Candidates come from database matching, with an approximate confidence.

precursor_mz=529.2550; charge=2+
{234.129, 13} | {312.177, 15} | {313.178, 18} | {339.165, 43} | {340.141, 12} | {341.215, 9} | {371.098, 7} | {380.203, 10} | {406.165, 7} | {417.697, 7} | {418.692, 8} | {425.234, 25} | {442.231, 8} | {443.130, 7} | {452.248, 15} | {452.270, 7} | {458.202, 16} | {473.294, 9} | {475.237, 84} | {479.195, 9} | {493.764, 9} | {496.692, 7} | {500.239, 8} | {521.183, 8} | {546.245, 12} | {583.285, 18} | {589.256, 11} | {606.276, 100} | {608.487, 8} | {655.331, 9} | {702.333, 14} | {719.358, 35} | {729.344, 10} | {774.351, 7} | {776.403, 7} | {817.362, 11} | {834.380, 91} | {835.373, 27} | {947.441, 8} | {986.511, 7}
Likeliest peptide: unknown

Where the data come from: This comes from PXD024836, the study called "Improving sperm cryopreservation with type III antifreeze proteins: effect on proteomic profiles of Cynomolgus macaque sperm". enzyme=trypsin. Spectrometer: timsTOF Pro.